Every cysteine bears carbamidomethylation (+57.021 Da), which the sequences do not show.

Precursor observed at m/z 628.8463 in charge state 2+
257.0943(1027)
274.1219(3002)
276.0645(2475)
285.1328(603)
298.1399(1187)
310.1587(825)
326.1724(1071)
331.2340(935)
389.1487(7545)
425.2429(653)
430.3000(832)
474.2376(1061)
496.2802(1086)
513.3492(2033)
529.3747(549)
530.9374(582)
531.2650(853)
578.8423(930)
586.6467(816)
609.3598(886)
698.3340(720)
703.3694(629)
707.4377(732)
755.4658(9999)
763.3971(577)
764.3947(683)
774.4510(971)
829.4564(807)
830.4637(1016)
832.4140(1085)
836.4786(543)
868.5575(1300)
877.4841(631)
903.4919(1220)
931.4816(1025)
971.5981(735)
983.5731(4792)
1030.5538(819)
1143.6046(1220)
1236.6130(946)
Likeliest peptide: LCDIPEVVALK (firm, 99%)
Mods: only the fixed ones
Calculated monoisotopic mass: 1255.6846 Da
Mass error: -5.2 ppm
Bond coverage: 7 of 10
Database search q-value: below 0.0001
Organism: Myxococcus xanthus
Observed mass: 1255.678 Da
Residues whose order the peaks leave open: P5-E6, A9-K11
Matched peaks: y3 at 331.23; y4 at 430.30; y5 at 529.37; y7 at 755.47; y8 at 868.56; y9 at 983.57; y10 at 1143.60; b2 at 274.12; b3 at 389.15; int. CD at 276.06; int. DIP at 326.17; int. PEVVA at 496.28; int. PEVVAL at 609.36
Likely co-fragmented peptide: RILLYDEFEGHPLRK/3 at m/z 629.35, with y4 at 513.35; b6 at 774.45; y7 at 836.48; b7 at 903.49

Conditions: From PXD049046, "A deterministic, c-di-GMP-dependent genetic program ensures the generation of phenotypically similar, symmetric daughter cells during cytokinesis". The sample originates from Myxococcus xanthus. Recorded for this sample: material: cells; treatment: biotin 100 µM and cephalexin 35 µg/ml; time: 4 h; medium: 1% CTT liquid medium; extract: streptavidin enrichment of biotinylated proteins, on-bead tryptic digest. For digestion, trypsin was used. Precursors were fragmented using HCD; instrument: Orbitrap Exploris 480.